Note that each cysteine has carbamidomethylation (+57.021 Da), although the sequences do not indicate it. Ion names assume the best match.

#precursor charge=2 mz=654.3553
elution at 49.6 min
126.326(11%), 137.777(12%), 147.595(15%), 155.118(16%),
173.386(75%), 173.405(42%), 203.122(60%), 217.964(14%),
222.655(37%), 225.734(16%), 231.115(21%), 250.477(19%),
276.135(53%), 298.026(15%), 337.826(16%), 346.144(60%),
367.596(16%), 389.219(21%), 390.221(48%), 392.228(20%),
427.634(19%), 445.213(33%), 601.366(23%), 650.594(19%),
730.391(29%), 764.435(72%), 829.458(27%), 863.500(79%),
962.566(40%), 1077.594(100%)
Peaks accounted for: y5 601.366, y6 +Y 764.435, y7 +V 863.500, y8 +V 962.566, y9 +D 1077.594, b2 +VM 231.115, b3 +D 346.144, b4 +V 445.213, a2 203.122
Assignment: VMDVVYQVNLK - confident, 99%
Elemental formula: C59H98N14O17S; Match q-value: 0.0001; Protein match: Diacetyl reductase [(S)-acetoin forming] (budC, A0A0D8FRR9); Protein's organism: Ferrimicrobium acidiphilum

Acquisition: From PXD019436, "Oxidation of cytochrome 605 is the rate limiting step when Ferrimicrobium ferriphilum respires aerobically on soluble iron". Organism of origin: Ferrimicrobium acidiphilum DSM 19497. Recorded for this sample: run type: fraction series; strain: DSM 19497; material: cells; fraction: basic reverse phase fraction 12. The peptides come from proteins digested with trypsin. Setup: Orbitrap Fusion, HCD.